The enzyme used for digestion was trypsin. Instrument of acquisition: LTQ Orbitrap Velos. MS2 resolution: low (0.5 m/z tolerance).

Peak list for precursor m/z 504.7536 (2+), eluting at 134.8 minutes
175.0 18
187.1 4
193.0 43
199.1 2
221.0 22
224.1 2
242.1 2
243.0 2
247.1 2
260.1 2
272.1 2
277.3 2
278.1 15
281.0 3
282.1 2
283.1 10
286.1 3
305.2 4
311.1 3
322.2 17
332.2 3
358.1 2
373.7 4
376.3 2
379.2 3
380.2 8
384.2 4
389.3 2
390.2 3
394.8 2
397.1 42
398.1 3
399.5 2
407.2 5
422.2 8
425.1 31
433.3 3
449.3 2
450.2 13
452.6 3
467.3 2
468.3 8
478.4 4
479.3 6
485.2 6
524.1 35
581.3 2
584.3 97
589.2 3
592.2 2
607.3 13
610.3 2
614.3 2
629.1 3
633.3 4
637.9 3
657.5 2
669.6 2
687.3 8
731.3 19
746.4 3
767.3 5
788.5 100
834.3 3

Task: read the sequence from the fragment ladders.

Precursor m/z = 504.7536, charge = 2+, neutral mass = 1007.493 Da.

Series: y; read from: C-terminus; start: water plus a proton (19.018):
y1 175.0: +156.0 = R
y2 322.2: +147.2 = F
y3 485.2: +163.0 = Y
y4 584.3: +99.1 = V
y5 731.3: +147.0 = F
y6 788.5: +57.2 = G
Last y ion to whole peptide (MH+): 220.0 = a gap consistent with G + Y

From a start of one proton (1.007), the b ions read from the N-terminal end:
b2 221.0: +220.0 = a gap consistent with G + Y
b3 278.1: +57.1 = G
b4 425.1: +147.0 = F
b5 524.1: +99.0 = V
b6 687.3: +163.2 = Y
b7 834.3: +147.0 = F
Last b -> MH+ - H2O (whole peptide): 156.2 = R

Result: {220.0}GFVYFR, incomplete where a mass is shown.

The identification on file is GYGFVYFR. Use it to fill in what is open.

The gap of 220.0 is GY, calculated 220.085.
Its calculated mass is 1007.487 Da, and the precursor gives 1007.493.

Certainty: 0.99
Peak annotations: 175.0 = y(1); 193.0 = a(2); 221.0 = b(2); 260.1 = b(3)-18; 278.1 = b(3); 305.2 = y(2)-17; 322.2 = y(2); 407.2 = b(4)-18; 425.1 = b(4); 485.2 = y(3); 524.1 = b(5); 584.3 = y(4); 687.3 = b(6); 731.3 = y(5); 788.5 = y(6); 834.3 = b(7)